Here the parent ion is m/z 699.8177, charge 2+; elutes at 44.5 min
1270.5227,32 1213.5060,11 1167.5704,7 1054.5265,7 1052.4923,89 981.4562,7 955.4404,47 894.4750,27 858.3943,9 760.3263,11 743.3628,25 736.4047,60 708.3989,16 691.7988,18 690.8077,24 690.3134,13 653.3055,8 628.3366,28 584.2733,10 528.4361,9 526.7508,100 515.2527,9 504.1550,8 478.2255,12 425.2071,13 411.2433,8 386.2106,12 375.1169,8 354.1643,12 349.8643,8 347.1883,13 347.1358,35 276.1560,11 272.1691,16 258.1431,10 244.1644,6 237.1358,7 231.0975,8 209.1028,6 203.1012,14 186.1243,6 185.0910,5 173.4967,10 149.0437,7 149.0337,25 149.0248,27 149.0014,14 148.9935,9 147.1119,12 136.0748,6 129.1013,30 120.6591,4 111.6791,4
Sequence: KGC[Carboxymethyl]PPDDIENPR
ID confidence: very high, 99%
Not ruled out: none
Formula: C57H91N17O22S
Mass error: -2.6 ppm
Share of listed intensity explained: 49%
From protein: Integrin beta-1 (ITGB1, P05556)
Position in protein: 73-84
Measured neutral mass: 1397.621 Da
Residues whose order the peaks leave open: P11-R12
Identified fragments:
1270.5227,32[y11] 1213.5060,11[y10] 1167.5704,7[unassigned] 1054.5265,7[unassigned] 1052.4923,89[y9] 981.4562,7[unassigned] 955.4404,47[y8] 894.4750,27[unassigned] 858.3943,9[y7] 760.3263,11[unassigned] 743.3628,25[y6] 736.4047,60[unassigned] 708.3989,16[unassigned] 691.7988,18[unassigned] 690.8077,24[prec-H2O++] 690.3134,13[unassigned] 653.3055,8[unassigned] 628.3366,28[y5] 584.2733,10[unassigned] 528.4361,9[unassigned] 526.7508,100[y9++] 515.2527,9[y4] 504.1550,8[unassigned] 478.2255,12[y8++] 425.2071,13[unassigned] 411.2433,8[unassigned] 386.2106,12[y3] 375.1169,8[unassigned] 354.1643,12[unassigned] 349.8643,8[unassigned] 347.1883,13[unassigned] 347.1358,35[b3] 276.1560,11[unassigned] 272.1691,16[y2] 258.1431,10[unassigned] 244.1644,6[unassigned] 237.1358,7[unassigned] 231.0975,8[unassigned] 209.1028,6[unassigned] 203.1012,14[unassigned] 186.1243,6[b2] 185.0910,5[unassigned] 173.4967,10[unassigned] 149.0437,7[unassigned] 149.0337,25[unassigned] 149.0248,27[unassigned] 149.0014,14[unassigned] 148.9935,9[unassigned] 147.1119,12[unassigned] 136.0748,6[unassigned] 129.1013,30[unassigned] 120.6591,4[unassigned] 111.6791,4[unassigned]

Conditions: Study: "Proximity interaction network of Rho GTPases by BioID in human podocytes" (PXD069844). The sample under study is from Homo sapiens. The sample: material: immortalized podocytes, streptavidin pulldown; treatment: BioID bait Rac1; genotype: nucleotide-free mutant. Digestion: trypsin. Instrument | Orbitrap Fusion.